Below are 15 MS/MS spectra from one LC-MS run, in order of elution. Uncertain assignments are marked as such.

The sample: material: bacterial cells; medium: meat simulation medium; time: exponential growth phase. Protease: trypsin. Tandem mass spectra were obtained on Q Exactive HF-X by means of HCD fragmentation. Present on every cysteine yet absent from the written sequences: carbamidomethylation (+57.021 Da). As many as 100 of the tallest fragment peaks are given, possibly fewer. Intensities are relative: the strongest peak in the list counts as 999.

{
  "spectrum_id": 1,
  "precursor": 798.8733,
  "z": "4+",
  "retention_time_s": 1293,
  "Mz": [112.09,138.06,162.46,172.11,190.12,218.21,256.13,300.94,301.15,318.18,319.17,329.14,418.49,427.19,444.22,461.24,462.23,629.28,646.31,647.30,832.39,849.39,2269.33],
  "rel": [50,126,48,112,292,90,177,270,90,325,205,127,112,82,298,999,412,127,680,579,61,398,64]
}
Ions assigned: none
Sequence: no confident match
Observed mass: 3191.464 Da

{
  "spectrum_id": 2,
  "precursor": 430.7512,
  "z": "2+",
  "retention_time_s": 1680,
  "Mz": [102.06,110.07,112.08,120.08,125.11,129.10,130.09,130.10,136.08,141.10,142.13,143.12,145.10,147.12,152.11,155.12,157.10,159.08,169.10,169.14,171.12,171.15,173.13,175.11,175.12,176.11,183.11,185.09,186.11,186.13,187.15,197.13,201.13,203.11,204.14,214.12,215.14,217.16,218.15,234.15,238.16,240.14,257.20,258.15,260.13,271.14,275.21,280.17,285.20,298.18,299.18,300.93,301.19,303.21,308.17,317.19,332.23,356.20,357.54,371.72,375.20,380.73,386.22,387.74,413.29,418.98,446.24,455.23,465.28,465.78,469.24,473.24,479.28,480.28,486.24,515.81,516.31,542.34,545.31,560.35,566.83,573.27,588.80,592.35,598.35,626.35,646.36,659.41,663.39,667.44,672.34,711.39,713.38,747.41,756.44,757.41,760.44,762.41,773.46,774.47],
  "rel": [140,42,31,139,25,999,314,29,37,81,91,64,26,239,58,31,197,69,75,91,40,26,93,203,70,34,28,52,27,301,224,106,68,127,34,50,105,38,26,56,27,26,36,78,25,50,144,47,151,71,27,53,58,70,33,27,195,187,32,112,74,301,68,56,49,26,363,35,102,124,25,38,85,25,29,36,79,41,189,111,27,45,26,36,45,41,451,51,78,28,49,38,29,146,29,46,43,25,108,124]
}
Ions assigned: 175.12 y1, 375.20 y3, 446.24 y4, 545.31 y5, 646.36 y6, 747.41 y7, 215.14 b2, 197.13 b2-H2O, 298.18 b3-H2O, 187.15 a2, 102.06 E immonium
Sequence: LTTVAAER
P(correct): 90%
Not ruled out: -
Observed mass: 859.488 Da

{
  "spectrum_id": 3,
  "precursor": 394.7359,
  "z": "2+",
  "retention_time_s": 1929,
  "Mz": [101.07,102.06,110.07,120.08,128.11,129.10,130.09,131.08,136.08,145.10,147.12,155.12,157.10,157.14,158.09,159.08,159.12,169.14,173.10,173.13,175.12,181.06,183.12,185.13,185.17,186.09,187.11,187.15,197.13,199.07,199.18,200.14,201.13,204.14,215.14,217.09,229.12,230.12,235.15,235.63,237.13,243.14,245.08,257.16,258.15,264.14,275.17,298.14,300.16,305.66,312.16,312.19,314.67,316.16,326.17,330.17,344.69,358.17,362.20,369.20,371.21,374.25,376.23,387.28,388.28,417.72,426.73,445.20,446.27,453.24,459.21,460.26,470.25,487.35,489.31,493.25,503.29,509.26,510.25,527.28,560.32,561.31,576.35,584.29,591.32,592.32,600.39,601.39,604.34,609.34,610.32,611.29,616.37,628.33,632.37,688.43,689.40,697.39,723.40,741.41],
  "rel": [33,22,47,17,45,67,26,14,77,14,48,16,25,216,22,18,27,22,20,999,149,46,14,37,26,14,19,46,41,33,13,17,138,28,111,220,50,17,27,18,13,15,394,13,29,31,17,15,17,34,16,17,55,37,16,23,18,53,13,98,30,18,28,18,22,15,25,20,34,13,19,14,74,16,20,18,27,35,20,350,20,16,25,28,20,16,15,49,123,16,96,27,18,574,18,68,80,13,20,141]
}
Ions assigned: 147.12 y1, 275.17 y2, 376.23 y3, 489.31 y4, 604.34 y5, 185.13 b2, 300.16 b3, 129.10 y1-H2O, 130.09 y1-NH3, 257.16 y2-H2O, 258.15 y2-NH3, 157.14 a2, 101.07 Q immonium
Sequence: AIDLTQK
P(correct): 70%
Not ruled out: -
Observed mass: 787.457 Da

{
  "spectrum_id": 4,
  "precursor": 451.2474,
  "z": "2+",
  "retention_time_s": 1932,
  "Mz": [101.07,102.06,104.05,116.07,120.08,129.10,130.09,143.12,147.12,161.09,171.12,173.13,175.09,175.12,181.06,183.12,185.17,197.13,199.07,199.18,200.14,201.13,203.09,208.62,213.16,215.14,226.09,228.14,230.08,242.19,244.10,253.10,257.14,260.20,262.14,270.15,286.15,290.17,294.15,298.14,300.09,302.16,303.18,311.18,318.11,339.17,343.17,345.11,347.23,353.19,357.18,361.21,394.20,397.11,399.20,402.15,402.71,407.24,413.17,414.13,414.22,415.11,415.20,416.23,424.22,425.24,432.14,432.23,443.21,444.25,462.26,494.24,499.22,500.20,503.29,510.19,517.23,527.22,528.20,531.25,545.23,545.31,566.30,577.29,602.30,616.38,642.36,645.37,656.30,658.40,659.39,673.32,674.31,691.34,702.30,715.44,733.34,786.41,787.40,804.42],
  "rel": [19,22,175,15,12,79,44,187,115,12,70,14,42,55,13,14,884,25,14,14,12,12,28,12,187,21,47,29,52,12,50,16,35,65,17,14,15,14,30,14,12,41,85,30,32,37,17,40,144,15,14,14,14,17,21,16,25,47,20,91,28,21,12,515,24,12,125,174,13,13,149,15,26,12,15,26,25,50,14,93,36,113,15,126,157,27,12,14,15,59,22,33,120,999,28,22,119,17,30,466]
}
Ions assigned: 175.12 y1, 303.18 y2, 432.23 y3, 545.31 y4, 658.40 y5, 244.10 b2, 357.18 b3, 286.15 y2-NH3, 414.22 y3-H2O, 415.20 y3-NH3, 226.09 b2-H2O, 339.17 b3-H2O, 102.06 a1, 101.07 Q immonium
Sequence: ENLIEQR
P(correct): 70%
Not ruled out: -
Observed mass: 900.480 Da

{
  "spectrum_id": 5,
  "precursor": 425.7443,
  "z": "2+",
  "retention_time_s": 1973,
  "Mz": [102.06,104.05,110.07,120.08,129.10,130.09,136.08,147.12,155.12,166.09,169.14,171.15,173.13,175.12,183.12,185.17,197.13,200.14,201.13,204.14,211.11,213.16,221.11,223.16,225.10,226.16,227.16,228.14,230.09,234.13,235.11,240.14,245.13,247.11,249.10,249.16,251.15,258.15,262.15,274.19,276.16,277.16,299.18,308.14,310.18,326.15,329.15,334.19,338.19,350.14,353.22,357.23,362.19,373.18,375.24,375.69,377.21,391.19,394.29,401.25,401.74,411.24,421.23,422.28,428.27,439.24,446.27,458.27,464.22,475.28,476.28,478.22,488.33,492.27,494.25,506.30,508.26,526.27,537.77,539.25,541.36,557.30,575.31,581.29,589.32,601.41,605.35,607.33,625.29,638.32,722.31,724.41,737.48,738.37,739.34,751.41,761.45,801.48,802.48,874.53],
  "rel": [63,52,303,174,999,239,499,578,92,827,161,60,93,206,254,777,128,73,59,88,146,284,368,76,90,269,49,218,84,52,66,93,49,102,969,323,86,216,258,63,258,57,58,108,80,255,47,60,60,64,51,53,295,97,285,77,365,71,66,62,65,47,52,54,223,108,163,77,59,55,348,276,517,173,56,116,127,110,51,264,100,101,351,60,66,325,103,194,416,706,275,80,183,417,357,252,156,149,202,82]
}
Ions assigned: 147.12 y1, 310.18 y2, 539.25 y5, 638.32 y6, 751.41 y7, 213.16 b2, 129.10 y1-H2O, 130.09 y1-NH3, 185.17 a2, 136.08 Y immonium
Sequence: VLVDGGYK
P(correct): 80%
Not ruled out: -
Observed mass: 849.474 Da
Probably co-isolated: VM[Oxidation]PKPVIAM[Oxidation]VR/3 at m/z 424.92, with 175.12 y1, 247.11 b2, 274.19 y2, 421.23 y3, 492.27 y4, 605.35 y5, 801.48 y7

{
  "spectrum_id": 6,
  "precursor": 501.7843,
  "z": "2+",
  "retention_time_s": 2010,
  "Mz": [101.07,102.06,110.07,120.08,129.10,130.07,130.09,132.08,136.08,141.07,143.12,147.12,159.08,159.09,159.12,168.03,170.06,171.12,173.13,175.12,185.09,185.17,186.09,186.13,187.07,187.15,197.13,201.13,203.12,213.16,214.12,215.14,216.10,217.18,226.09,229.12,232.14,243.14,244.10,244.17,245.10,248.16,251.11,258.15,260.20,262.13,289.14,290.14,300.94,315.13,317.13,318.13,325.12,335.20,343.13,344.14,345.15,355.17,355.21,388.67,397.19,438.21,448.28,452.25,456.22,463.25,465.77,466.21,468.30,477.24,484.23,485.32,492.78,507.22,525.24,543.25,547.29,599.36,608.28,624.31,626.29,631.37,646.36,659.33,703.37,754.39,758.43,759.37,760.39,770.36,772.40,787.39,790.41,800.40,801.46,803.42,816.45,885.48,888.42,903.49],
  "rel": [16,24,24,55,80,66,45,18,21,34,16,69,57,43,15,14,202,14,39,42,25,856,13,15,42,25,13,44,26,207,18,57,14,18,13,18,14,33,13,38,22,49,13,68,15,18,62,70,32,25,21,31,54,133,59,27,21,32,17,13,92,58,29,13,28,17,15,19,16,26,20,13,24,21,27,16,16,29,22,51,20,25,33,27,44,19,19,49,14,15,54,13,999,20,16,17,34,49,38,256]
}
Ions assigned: none
Sequence: no peptide assigned
Observed mass: 1001.554 Da

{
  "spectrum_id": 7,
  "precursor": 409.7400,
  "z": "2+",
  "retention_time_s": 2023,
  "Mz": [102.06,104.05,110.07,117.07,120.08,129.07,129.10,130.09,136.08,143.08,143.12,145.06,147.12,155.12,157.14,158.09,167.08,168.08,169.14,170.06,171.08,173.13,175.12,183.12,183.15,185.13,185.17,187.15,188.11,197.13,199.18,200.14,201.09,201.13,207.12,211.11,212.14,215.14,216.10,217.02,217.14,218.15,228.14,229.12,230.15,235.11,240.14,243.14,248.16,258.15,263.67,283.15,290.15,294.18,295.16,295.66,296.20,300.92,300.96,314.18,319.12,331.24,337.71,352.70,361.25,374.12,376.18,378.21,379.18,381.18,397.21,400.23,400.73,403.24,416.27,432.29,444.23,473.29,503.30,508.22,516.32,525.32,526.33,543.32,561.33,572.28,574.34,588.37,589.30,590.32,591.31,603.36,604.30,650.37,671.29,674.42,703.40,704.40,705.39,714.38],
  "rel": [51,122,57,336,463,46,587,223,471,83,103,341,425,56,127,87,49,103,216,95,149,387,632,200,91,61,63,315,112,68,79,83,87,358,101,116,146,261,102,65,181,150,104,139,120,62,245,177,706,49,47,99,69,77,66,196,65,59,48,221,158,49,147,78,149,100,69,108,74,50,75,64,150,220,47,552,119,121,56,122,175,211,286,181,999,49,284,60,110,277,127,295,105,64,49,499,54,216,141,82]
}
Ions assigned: 147.12 y1, 248.16 y2, 361.25 y3, 432.29 y4, 561.33 y5, 674.42 y6, 337.71 y6++, 145.06 b2, 258.15 b3, 129.10 y1-H2O, 130.09 y1-NH3, 543.32 y5-H2O, 240.14 b3-H2O, 117.07 a2, 230.15 a3, 400.73 parent-H2O++, 314.18 int. LEA, 102.06 E immonium
Sequence: GSLEAITK
P(correct): 95%
Not ruled out: -
Observed mass: 817.465 Da

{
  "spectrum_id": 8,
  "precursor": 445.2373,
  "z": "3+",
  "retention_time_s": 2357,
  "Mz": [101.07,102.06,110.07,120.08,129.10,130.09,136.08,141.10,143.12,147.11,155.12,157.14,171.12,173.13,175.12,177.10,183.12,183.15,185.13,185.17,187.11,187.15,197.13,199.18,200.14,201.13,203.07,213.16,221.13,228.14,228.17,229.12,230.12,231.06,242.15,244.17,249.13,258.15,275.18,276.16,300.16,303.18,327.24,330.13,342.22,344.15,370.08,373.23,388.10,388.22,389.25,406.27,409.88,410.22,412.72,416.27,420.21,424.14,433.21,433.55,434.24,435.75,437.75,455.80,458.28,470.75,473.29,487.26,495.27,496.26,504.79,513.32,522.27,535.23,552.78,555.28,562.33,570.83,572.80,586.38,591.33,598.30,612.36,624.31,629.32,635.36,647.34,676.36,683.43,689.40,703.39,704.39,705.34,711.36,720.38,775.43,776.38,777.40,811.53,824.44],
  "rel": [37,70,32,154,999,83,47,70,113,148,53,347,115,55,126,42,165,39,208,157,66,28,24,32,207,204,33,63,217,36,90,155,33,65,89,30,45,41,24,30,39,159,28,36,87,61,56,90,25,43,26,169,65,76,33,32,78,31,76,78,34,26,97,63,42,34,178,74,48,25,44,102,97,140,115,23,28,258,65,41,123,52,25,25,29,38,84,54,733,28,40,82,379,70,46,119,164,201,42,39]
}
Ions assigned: none
Sequence: no reliable match
Observed mass: 1332.690 Da

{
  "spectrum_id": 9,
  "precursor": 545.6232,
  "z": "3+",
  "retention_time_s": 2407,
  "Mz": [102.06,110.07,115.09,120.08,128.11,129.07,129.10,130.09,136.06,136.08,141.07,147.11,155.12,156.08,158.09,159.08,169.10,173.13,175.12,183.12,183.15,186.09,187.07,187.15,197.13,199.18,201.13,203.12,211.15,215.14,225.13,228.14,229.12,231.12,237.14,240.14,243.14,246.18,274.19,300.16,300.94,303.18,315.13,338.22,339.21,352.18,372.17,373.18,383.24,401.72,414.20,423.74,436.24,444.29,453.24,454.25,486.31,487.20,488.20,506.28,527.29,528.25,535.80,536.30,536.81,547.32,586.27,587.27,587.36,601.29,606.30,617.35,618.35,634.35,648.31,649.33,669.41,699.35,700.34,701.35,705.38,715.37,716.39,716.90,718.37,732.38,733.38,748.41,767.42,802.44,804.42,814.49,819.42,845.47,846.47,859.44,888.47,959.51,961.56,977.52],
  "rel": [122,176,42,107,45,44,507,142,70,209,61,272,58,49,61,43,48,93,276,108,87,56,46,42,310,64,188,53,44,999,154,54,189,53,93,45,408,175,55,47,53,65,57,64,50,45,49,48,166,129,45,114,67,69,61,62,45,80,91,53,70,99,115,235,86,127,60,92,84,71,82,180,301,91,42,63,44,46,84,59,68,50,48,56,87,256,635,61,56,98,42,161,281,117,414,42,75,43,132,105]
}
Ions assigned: 147.11 y1, 246.18 y2, 718.37 y6, 819.42 y7, 606.30 b5, 352.18 b6++, 129.10 y1-H2O, 130.09 y1-NH3, 701.35 y6-NH3, 506.28 y9-H2O++, 102.06 E immonium, 136.08 Y immonium
Sequence: YKEGQPLTEDDLVK
P(correct): 85%
Not ruled out: -
Observed mass: 1633.848 Da

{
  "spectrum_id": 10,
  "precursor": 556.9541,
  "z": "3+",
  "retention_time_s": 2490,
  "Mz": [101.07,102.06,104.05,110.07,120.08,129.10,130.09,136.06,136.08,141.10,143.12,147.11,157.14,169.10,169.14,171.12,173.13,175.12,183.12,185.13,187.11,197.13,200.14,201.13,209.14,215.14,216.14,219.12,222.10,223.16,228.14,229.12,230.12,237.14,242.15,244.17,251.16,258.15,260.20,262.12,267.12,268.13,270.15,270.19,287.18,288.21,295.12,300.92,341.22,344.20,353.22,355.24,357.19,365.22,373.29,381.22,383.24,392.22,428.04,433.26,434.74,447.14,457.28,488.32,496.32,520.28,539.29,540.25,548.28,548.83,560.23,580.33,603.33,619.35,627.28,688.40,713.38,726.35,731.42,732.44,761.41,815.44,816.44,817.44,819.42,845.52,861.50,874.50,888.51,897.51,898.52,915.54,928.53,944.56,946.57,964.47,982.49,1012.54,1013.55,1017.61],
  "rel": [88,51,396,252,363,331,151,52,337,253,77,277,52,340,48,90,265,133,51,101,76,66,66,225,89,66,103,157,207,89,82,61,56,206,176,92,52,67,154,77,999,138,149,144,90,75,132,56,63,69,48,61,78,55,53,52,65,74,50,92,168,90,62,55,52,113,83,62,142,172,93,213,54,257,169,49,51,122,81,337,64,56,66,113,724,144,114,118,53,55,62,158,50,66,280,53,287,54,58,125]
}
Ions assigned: none
Sequence: not identified
Observed mass: 1667.840 Da

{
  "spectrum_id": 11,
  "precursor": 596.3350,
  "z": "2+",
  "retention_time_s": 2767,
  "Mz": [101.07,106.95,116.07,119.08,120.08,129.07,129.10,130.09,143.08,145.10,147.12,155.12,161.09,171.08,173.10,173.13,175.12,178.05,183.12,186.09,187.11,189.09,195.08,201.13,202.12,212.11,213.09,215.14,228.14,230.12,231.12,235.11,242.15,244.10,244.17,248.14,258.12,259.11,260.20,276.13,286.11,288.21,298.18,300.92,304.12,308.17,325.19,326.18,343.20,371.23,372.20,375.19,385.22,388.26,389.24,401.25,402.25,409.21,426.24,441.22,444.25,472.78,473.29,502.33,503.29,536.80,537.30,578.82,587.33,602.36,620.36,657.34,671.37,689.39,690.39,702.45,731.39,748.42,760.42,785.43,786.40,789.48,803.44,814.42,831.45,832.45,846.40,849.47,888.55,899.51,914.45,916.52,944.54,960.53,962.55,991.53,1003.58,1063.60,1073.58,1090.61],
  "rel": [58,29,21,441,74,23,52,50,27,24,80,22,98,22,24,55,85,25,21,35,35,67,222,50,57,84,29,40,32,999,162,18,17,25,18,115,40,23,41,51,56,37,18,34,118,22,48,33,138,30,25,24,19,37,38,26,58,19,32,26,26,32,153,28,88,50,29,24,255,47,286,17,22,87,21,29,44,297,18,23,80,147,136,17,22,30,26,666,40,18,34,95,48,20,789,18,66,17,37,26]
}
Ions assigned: 175.12 y1, 288.21 y2, 402.25 y3, 473.29 y4, 620.36 y5, 748.42 y6, 849.47 y7, 962.55 y8, 1090.61 y9, 230.12 b2, 343.20 b3, 444.25 b4, 385.22 y3-NH3, 731.39 y6-NH3, 831.45 y7-H2O, 832.45 y7-NH3, 944.54 y8-H2O, 472.78 y8-H2O++, 1073.58 y9-NH3, 536.80 y9-H2O++, 537.30 y9-NH3++, 212.11 b2-H2O, 213.09 b2-NH3, 325.19 b3-H2O, 326.18 b3-NH3, 426.24 b4-H2O, 202.12 a2, 587.33 parent-H2O++, 186.09 int. AN, 215.14 int. LT, 228.14 int. NI, 242.15 int. QL, 101.07 Q immonium, 120.08 F immonium, 231.12 b2 M+1
Sequence: TQLTQFANIR
P(correct): 99%
Not ruled out: -
Observed mass: 1190.655 Da
Probably co-isolated: TSDVSSILIEK/2 at m/z 596.34, with 147.12 y1, 189.09 b2, 304.12 b3, 389.24 y3, 502.33 y4, 702.45 y6, 789.48 y7, 888.55 y8, 1003.58 y9

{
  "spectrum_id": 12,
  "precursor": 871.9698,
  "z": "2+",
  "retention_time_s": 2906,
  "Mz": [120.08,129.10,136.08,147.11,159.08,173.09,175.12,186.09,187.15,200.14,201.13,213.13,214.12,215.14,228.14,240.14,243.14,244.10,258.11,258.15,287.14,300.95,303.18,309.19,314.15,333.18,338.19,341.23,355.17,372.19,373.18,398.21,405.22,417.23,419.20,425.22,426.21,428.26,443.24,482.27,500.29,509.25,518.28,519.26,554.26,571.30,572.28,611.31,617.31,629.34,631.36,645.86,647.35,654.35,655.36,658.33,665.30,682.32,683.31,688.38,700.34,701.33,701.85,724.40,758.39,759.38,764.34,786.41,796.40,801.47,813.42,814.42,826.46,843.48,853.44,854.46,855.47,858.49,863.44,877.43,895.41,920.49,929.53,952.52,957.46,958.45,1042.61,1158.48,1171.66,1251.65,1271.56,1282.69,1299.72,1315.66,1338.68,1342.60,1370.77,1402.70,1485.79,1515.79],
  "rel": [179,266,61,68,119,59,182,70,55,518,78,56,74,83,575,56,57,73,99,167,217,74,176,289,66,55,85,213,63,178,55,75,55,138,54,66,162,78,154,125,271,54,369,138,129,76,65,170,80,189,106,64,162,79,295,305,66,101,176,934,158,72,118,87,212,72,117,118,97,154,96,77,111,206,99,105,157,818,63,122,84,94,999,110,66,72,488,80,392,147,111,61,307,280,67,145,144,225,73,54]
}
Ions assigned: none
Sequence: not identified
Observed mass: 1741.925 Da

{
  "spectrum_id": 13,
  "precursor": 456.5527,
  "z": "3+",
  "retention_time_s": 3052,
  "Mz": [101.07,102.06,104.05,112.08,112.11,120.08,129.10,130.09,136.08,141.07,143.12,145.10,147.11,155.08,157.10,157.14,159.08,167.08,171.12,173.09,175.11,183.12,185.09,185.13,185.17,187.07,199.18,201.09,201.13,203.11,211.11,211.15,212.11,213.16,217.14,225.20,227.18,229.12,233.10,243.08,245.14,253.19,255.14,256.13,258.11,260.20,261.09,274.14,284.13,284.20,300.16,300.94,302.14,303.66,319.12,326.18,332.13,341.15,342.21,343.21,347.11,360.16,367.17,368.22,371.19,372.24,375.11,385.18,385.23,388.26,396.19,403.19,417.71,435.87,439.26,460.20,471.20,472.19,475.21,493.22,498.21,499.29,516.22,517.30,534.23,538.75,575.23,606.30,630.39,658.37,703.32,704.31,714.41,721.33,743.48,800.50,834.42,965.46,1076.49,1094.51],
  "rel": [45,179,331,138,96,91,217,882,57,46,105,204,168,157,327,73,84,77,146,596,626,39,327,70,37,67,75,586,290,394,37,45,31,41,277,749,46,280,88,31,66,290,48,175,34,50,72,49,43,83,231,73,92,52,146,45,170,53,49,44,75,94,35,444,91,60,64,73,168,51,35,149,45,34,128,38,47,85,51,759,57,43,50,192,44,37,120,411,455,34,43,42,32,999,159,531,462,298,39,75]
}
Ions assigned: none
Sequence: unidentified
Observed mass: 1366.636 Da

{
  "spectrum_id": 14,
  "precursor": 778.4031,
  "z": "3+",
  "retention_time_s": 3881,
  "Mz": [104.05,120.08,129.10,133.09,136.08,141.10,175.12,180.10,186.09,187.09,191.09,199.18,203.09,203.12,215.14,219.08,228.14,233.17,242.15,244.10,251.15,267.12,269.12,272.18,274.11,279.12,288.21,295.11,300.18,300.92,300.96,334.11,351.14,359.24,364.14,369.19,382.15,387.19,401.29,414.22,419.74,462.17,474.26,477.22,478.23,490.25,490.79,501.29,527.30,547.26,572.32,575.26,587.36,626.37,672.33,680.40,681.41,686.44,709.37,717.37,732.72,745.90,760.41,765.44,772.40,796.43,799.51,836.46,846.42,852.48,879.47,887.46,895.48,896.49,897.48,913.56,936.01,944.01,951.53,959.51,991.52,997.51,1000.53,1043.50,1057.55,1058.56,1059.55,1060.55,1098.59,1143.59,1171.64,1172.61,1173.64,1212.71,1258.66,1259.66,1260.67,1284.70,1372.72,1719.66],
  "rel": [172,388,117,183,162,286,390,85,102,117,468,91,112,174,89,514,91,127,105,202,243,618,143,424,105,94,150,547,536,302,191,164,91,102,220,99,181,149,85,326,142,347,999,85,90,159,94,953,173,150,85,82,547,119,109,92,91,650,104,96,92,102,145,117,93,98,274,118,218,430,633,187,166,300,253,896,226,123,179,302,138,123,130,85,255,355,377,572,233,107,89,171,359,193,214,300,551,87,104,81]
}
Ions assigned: none
Sequence: unassigned
Observed mass: 2332.187 Da

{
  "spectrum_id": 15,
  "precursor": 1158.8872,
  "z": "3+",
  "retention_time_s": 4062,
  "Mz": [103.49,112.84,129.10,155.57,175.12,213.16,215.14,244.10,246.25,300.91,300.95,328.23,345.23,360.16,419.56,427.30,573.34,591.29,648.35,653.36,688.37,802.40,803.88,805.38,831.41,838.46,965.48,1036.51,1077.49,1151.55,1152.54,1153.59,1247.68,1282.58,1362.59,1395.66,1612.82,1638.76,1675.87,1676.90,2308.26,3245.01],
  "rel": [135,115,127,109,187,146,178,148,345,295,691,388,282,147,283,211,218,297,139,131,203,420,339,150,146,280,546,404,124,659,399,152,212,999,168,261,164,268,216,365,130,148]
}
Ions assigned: 175.12 y1, 345.23 y3, 573.34 y5, 688.37 y6, 802.40 y7, 965.48 y8, 1036.51 y9, 1151.55 y10, 1282.58 y11, 1395.66 y12, 1638.76 y15, 591.29 b5, 803.88 b14++, 1362.59 b12-NH3, 244.10 int. GDA, 360.16 int. IMD
Sequence: ADKEFPFDTNDVNLMVGDAIMDAYNDDIAVR
P(correct): 90%
Not ruled out: -
Observed mass: 3473.640 Da